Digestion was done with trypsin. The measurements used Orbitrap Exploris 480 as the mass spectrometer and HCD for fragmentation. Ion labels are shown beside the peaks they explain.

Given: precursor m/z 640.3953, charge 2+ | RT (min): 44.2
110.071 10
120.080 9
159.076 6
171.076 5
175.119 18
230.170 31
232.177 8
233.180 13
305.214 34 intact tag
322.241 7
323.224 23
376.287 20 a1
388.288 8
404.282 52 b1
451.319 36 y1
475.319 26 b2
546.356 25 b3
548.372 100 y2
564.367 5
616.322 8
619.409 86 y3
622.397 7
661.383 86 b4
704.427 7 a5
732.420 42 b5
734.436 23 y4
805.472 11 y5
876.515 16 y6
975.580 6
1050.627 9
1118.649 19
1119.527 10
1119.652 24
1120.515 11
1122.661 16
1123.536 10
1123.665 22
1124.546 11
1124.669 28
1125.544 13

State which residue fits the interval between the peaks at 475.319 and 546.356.
The gap amounts to 71.037; the matching residue is alanine (A) at residue mass 71.037.

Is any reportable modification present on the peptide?
Yes, the peptide bears a TMTpro tag on the N-terminus, deamidation on N4 and a TMTpro tag on K7.

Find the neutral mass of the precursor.
Using (m/z − 1.00728) × 2, the mass is 1278.776 Da.

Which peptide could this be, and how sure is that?
(+304.21)-VAAN(+0.98)APK(+304.21)
Confidence: 99%

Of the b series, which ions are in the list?
b1, b2, b3, b4 and b5.

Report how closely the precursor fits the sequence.
m/z calculated: 640.3969. Resulting error: -2.5 ppm.

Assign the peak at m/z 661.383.
Ion: b4. m/z: 661.383. Corresponds to the first 4 residues (VAAN), charge 1+.

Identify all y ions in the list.
y1, y2, y3, y4, y5 and y6.